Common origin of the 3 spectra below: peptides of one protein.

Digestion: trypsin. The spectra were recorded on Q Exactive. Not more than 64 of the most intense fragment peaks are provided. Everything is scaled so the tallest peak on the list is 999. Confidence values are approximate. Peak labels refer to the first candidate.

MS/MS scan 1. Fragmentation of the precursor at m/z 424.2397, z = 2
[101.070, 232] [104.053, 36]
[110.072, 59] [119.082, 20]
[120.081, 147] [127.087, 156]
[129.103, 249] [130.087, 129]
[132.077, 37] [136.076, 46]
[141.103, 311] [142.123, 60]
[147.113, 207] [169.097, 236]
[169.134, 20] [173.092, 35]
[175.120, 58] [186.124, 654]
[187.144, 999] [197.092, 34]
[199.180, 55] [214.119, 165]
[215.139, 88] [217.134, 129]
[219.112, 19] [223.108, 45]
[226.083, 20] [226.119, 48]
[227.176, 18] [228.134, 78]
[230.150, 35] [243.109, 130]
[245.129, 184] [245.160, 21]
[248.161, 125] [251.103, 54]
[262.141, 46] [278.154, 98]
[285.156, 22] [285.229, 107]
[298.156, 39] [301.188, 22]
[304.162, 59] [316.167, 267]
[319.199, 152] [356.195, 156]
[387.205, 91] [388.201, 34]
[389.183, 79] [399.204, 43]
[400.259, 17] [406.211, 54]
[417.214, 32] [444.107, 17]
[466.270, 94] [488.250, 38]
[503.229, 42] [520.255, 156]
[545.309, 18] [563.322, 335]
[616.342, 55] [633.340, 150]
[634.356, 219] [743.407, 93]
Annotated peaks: 120.081: imm(F), 129.103: y1-H2O, 130.087: y1-NH3, 147.113: y1, 186.124: a2, 197.092: b2-NH3, 214.119: b2, 230.150: y2-H2O, 248.161: y2, 285.156: b3, 301.188: y3-H2O, 316.167: APF internal, 319.199: y3, 387.205: APFA internal, 417.214: PFAT internal, 466.270: y4, 545.309: y5-H2O, 563.322: y5, 616.342: y6-H2O, 634.356: y6
Best match: NVAPFATK
Confidence in the match: very strong, 99%
Other candidates: n/a

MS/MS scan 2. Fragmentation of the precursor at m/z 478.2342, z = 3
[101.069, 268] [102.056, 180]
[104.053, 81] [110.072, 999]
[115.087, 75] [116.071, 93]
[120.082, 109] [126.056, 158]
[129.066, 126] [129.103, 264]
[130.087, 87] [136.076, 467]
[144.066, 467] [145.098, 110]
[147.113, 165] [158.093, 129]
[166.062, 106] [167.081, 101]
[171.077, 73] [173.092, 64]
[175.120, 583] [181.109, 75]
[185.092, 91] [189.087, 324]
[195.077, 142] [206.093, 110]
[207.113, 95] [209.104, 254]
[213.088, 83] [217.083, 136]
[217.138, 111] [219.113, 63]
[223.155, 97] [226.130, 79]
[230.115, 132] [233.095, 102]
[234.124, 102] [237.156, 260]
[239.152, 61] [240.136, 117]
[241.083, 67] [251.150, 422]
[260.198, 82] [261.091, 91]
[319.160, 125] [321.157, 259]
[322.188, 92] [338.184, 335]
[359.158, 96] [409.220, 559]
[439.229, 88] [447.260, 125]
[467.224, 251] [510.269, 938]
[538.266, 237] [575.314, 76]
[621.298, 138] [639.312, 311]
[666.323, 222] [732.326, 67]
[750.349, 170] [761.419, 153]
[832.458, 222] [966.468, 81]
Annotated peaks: 102.056: imm(E), 110.072: imm(H), 136.076: imm(Y), 145.098: TA-CO internal, 158.093: y1-NH3, 173.092: TA internal, 175.120: y1, 181.109: HA-CO internal, 189.087: a2, 209.104: HA internal, 217.083: b2, 223.155: LH-CO internal, 251.150: LH internal, 321.157: y2-NH3, 322.188: LHA internal, 338.184: y2, 409.220: y3, 439.229: a4, 467.224: b4, 510.269: y4, 538.266: b5, 621.298: y5-H2O, 639.312: y5, 666.323: b6, 750.349: y6-NH3, 966.468: y8
Best match: DTLHAQQETAYR
Confidence in the match: very strong, 99%
Other candidates: n/a
Further peaks fit a co-eluting peptide: TQEMIASVQKGDK [z=3] - 147.113: y1, 230.115: b2, 319.160: y3, 359.158: b3, 447.260: y4, 575.314: y5, 761.419: y7, 832.458: y8

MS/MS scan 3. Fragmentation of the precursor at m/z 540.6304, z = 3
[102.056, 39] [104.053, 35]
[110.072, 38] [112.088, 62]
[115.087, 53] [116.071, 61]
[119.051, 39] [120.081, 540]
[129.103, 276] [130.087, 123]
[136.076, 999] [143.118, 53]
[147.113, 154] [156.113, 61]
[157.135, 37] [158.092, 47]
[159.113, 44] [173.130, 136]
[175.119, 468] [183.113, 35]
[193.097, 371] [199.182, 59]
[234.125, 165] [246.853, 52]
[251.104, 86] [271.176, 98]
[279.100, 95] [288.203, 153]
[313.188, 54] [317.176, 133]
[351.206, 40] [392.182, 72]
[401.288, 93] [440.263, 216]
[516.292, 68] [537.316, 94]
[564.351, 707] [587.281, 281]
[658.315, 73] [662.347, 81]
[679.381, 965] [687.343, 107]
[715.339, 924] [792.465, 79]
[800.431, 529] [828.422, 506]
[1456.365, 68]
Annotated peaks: 102.056: imm(E), 112.088: imm(R-NH3), 136.076: imm(Y), 158.092: y1-NH3, 159.113: a2, 175.119: y1, 251.104: DY-CO internal, 271.176: y2-NH3, 279.100: DY internal, 288.203: y2, 392.182: IDY internal, 401.288: y3, 564.351: y4, 587.281: b5, 658.315: b6, 662.347: y5-NH3, 679.381: y5, 687.343: a7, 715.339: b7, 792.465: y6, 800.431: a8, 828.422: b8
Best match: SVREDAGLIDYLLR
Confidence in the match: very strong, 99%
Other candidates: n/a

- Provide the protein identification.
  Flavin-dependent thymidylate synthase (thyX, A0AA87NT72, Treponema medium).

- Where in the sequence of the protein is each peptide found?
  SVREDAGLIDYLLR (51-64), DTLHAQQETAYR (146-157), NVAPFATK (222-229).

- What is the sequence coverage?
  Coverage by residue: 34 of 278 (12%).